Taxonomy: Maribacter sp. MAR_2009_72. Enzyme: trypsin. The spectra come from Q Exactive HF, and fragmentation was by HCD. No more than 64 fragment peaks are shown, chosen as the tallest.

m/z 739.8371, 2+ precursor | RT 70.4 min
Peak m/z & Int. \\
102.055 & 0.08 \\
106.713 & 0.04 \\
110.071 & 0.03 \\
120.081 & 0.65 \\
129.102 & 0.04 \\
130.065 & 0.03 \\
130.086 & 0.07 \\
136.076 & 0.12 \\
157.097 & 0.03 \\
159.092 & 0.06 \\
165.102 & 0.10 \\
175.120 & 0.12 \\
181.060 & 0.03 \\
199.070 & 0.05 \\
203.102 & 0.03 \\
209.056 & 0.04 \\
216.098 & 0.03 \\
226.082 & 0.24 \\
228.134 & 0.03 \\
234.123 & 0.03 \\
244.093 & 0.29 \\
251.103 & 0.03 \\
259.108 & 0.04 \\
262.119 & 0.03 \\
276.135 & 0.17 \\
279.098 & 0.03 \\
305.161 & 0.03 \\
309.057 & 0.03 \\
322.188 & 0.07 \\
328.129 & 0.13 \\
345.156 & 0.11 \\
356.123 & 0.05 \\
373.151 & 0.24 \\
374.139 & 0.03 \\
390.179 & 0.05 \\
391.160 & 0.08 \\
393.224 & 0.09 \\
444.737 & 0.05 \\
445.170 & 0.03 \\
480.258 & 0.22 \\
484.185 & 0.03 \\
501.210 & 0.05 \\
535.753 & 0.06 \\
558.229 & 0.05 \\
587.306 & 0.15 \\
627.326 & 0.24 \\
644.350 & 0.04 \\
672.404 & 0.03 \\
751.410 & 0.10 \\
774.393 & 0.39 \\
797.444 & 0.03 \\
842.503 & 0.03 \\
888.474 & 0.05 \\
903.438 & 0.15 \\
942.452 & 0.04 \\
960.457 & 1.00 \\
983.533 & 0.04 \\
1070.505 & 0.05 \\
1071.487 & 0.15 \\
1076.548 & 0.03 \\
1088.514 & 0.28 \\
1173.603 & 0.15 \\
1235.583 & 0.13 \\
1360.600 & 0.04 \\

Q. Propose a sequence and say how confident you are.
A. ENFQGEFFSAFR (99%)

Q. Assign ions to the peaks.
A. 175.12 (y1+) | 322.19 (y2+) | 393.22 (y3+) | 480.26 (y4+) | 627.33 (y5+) | 774.39 (y6+) | 903.44 (y7+) | 960.46 (y8+) | 1088.51 (y9+) | 1235.58 (y10+) | 244.09 (b2+) | 391.16 (b3+) | 305.16 (y2-NH3+) | 942.45 (y8-H2O+) | 1070.51 (y9-H2O+) | 1071.49 (y9-NH3+) | 535.75 (y9-H2O++) | 226.08 (b2-H2O+) | 373.15 (b3-H2O+) | 374.14 (b3-NH3+) | 501.21 (b4-H2O+) | 558.23 (b5-H2O+) | 102.06 (a1+) | 216.10 (a2+) | 234.12 (int. NF-CO) | 262.12 (int. NF) | 276.14 (int. FQ) | 390.18 (int. NFQ) | 120.08 (imm F)

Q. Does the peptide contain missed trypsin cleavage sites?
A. None.

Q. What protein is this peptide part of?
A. TonB-linked outer membrane protein, SusC/RagA family (SAMN05192540_1382, A0A1H4LQY5, Maribacter dokdonensis), residues 585 to 596; number of other genes with the same peptide: 1.

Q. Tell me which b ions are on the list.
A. b2 and b3.

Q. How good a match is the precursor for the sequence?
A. m/z calculated: 739.8386. Resulting error: -2.0 ppm.